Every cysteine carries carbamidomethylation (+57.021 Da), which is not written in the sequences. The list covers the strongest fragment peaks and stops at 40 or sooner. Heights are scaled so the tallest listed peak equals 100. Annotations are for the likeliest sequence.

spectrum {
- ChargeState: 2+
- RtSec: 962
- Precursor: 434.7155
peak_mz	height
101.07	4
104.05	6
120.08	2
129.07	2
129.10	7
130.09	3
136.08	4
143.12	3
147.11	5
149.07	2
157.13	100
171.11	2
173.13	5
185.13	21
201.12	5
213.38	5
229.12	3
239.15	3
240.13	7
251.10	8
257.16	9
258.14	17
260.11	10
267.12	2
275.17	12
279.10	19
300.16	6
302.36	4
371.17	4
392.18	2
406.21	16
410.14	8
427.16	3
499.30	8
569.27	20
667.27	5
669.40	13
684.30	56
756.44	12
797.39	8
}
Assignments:
| m/z | ion |
|---|---|
| 157.13 | a2 |
| 684.30 | y5 |
| 185.13 | b2 |
| 569.27 | y4 |
| 279.10 | int. DY |
| 258.14 | y2-NH3 |
| 406.21 | y3 |
| 275.17 | y2 |
| 260.11 | int. MQ |
| 257.16 | y2-H2O |
| 410.14 | int. DYM |
| 797.39 | y6 |
| 251.10 | int. DY-CO |
| 129.10 | y1-H2O |
| 104.05 | imm. M |
| 300.16 | b3 |
| 147.11 | y1 |
| 201.12 | int. LD-CO |
| 667.27 | y5-NH3 |
| 136.08 | imm. Y |
| 101.07 | imm. Q |
| 130.09 | y1-NH3 |
| 229.12 | int. LD |
| 392.18 | int. LDY |
Assignment: ALDYMQK - confident, 99%
PTMs: none | Molecular formula: C38H61N9O12S | Calculated mass: 867.4160 Da | Bonds covered: 6 of 6

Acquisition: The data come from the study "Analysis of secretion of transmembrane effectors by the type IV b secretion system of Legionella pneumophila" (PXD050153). The sample was sourced from Legionella pneumophila. Digested with trypsin. Spectra from Q Exactive, fragmentation method HCD.